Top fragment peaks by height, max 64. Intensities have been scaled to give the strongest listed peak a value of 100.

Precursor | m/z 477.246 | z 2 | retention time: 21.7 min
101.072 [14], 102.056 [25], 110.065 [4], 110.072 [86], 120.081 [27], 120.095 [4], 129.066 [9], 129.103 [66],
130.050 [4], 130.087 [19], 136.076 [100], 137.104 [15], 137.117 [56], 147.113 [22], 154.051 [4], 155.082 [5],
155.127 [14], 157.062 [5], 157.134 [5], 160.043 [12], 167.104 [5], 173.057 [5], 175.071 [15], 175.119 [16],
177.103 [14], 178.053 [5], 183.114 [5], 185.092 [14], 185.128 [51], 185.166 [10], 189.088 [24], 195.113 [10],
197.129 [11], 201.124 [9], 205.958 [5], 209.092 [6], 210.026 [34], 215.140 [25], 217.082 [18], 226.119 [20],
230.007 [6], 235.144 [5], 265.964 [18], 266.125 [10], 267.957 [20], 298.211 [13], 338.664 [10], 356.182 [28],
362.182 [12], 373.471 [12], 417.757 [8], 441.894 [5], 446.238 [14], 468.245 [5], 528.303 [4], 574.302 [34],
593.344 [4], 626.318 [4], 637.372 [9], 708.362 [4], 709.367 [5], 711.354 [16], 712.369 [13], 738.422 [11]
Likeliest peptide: EIHQFNR[Label:13C(6)15N(4)], probability 95%
Share of listed intensity explained: 32%
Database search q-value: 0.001
Neutral mass: 952.477 Da
Annotated peaks: immonium H at 110.072; y1 at 185.128; y4 at 574.302; y5 2+ at 356.182; immonium F at 120.081; a2 at 215.140; a1 at 102.056; y5 at 711.354; y3 at 446.238; immonium Q at 101.072; b3-H2O at 362.182; precursor-H2O 2+ at 468.245

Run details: SILAC-labeled Huh7.5 cells, biotin labeling, streptavidin pull-down of mixed light/heavy lysates, SDS-PAGE and in-gel trypsin digestion; nanoAcquity C18 60 min gradient, Q Exactive DDA top15 HCD. Recorded for this sample: organism: Homo sapiens; hepatitis C virus; strain: Huh7.5; material: cell lysate streptavidin pull-down; extract: biotinylated proteins, streptavidin enrichment, in-gel trypsin digest. Cleavage enzyme: trypsin. The instrument in this experiment was Q Exactive; ions were fragmented by HCD.